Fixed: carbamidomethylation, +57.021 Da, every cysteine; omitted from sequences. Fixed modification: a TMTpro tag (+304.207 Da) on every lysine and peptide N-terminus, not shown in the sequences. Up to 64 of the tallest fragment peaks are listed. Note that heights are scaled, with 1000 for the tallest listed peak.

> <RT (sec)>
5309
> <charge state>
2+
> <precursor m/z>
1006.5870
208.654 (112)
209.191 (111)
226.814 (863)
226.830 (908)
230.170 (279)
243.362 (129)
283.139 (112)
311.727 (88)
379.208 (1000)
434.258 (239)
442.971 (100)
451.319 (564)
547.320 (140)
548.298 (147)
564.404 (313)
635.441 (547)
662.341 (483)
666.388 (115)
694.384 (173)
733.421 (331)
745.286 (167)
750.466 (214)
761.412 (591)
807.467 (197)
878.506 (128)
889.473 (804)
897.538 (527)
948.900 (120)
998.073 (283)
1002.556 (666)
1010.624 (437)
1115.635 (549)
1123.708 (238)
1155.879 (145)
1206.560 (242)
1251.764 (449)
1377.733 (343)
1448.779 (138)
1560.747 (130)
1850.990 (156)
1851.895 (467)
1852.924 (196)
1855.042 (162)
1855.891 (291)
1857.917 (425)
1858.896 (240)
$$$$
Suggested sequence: ENNVQIIFDALK (0.99)
Formula: C79[13C]14H152N18[15N]4O26 | Matched intensity: 52% | Cleavages seen: 11 of 11 | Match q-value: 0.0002 | Protein match: Lipoate-protein ligase A (lplA, P60809) | Protein positions: 99-110 | Taxon: Bdellovibrio bacteriovorus | Order not fixed by the main ion series: none
Ion assignments: 434.26 b1, 451.32 y1, 548.30 b2, 564.40 y2, 635.44 y3, 662.34 b3, 733.42 a4, 750.47 y4, 761.41 b4, 889.47 b5, 897.54 y5, 998.07 precursor-NH3(2+), 1002.56 b6, 1010.62 y6, 1115.64 b7, 1123.71 y7, 1251.76 y8, 1377.73 b9, 1448.78 b10

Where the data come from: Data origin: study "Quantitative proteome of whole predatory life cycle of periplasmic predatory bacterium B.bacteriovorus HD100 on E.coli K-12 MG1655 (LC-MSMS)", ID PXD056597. organism=Bdellovibrio bacteriovorus HD100. Protease: trypsin. Acquisition instrument: Orbitrap Fusion Lumos.